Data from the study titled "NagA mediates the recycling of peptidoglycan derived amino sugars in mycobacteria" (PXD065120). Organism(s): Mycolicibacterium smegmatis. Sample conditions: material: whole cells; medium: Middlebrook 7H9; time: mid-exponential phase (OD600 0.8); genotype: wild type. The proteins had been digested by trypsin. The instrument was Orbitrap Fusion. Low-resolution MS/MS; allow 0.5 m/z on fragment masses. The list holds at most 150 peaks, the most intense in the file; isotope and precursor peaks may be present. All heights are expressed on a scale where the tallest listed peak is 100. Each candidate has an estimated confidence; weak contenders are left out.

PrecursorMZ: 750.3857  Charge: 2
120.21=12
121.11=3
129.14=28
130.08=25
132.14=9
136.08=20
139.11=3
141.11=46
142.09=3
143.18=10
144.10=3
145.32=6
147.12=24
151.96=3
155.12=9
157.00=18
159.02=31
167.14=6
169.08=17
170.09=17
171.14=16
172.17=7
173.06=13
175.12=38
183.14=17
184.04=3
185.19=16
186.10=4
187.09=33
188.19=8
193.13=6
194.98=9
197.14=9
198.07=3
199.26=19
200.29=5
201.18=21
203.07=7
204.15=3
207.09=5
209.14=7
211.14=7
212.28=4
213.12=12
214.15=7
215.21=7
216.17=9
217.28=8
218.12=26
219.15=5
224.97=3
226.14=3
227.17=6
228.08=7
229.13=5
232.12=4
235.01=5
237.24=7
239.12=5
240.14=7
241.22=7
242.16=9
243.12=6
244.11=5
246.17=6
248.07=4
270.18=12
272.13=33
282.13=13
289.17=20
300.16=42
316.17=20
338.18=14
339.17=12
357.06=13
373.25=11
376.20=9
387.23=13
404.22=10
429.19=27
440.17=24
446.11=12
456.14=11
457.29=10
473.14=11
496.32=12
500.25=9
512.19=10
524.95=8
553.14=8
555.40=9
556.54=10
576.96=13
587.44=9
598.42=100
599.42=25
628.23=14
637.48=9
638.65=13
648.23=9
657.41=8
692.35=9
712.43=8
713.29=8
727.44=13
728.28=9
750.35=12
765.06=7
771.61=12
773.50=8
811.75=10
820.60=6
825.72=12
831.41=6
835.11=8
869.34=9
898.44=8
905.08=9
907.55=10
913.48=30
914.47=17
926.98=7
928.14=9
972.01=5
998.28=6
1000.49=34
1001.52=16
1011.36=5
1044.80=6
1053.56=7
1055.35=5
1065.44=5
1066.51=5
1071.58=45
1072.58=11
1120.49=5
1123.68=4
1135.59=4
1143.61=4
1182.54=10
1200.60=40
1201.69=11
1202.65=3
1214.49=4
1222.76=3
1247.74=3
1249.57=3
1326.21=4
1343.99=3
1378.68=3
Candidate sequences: {"LWEASWEPGAVVR": "secure, 99%"}
Modifications: none
Formula: C70H102N18O19
Monoisotopic mass: 1498.7569 Da
Error: -0.0 ppm
Explained intensity: 32%
From protein: Xenobiotic compound monooxygenase, DszA family (MSMEI_1999, I7FA90)
Protein positions: 170-182
Organism: Mycolicibacterium smegmatis
Order not fixed by the main ion series: L1-W2, P8-A10
Identified fragments:
159.02	imm(W)
175.12	y1
272.13	a2
282.13	b2-H2O
300.16	b2
373.25	y3
429.19	b3
500.25	b4
598.42	y6
599.42	y6 isotope
727.44	y7
773.50	b6
913.48	y8
914.47	y8 isotope
1000.49	y9
1001.52	y9 isotope
1053.56	y10-H2O
1071.58	y10
1072.58	y10 isotope
1182.54	y11-H2O
1200.60	y11
1201.69	y11 isotope